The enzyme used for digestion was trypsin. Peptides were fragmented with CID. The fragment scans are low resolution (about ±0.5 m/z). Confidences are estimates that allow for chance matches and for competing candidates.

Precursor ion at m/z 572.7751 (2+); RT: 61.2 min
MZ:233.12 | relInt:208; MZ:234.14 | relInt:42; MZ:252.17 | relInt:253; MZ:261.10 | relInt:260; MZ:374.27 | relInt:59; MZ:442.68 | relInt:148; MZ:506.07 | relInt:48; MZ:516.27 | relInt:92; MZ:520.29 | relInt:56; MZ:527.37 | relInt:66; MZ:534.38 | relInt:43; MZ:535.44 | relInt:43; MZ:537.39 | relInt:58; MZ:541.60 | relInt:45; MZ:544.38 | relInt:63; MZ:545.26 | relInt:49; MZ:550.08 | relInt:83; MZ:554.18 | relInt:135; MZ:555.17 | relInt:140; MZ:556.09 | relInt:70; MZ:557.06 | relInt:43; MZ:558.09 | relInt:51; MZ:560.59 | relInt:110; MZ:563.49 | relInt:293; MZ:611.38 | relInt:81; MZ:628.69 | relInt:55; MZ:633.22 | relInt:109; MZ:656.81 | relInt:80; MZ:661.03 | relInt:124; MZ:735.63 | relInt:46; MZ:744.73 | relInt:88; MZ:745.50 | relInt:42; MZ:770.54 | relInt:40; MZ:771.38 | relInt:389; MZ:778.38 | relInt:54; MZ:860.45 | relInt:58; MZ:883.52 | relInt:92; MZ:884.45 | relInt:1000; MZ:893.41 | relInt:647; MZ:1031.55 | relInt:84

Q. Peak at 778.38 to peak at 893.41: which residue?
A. Gap of 115.03 observed, consistent with residue mass 115.03 for aspartate (D).

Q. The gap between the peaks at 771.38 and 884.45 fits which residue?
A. Delta = 113.07; match: leucine or isoleucine (L/I) (residue mass 113.08).

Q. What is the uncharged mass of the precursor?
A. 1143.536 Da = 2 × (m/z − 1.00728).

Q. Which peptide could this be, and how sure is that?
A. IFIC(cam)EDDPK(+8), probability 0.99

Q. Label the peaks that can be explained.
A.
233.12  a2
252.17  y2
261.10  b2
374.27  b3
442.68  y7(2+)
516.27  b4-18 or y8(2+)
534.38  b4
611.38  y5
771.38  y6
778.38  b6
884.45  y7
893.41  b7
1031.55  y8

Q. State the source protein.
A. Accessory gene regulator protein A (agrA, P0A0I7), residues 3 to 11 (not unique: other genes encoding it, 4).

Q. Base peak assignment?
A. The peak at m/z 884.45 is the ion y7, which here means the last 7 residues (ICEDDPK), charge 1+.